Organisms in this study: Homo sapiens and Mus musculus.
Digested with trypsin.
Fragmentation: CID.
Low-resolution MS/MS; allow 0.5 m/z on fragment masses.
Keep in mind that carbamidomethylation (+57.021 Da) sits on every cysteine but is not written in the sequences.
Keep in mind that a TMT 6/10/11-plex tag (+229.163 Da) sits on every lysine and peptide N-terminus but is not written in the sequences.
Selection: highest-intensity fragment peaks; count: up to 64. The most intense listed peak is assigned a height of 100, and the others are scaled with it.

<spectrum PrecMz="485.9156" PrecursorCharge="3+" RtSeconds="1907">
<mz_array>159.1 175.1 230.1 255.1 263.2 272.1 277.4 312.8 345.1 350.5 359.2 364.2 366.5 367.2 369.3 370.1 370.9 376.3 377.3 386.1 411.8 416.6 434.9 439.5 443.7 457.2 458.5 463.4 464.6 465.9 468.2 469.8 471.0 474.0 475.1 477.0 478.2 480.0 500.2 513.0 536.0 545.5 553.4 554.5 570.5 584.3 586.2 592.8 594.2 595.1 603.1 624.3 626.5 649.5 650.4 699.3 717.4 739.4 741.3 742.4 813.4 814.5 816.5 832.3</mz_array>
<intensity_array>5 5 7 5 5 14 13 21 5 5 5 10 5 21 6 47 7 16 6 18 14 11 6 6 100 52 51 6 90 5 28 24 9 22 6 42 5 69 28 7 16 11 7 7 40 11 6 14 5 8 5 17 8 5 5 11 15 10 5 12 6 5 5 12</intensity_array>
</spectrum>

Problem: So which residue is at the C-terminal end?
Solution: Residue: arginine (R).

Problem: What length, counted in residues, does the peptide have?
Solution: Length: 10 residues.

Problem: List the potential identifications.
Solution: HWADM[Oxidation]LANPR - 99%

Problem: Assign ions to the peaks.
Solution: 159.1 W immonium, 175.1 y1, 255.1 y2-NH3, 272.1 y2, 277.4 b2^2 or y5-NH3^2, 312.8 b3^2, 359.2 y6^2, 367.2 b1, 370.1 b4^2, 386.1 y3, 416.6 y7^2, 443.7 b5^2, 457.2 y4, 480.0 precursor-H2O^3, 500.2 b6^2, 536.0 b7^2, 545.5 y9^2, 570.5 y5, 592.8 b8^2, 624.3 b3, 717.4 y6, 739.4 b4, 832.3 y7

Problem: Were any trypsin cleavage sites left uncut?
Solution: Count: 0.

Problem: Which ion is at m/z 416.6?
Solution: The peak at m/z 416.6 belongs to y7^2, i.e. the last 7 residues (DMLANPR), charge 2+.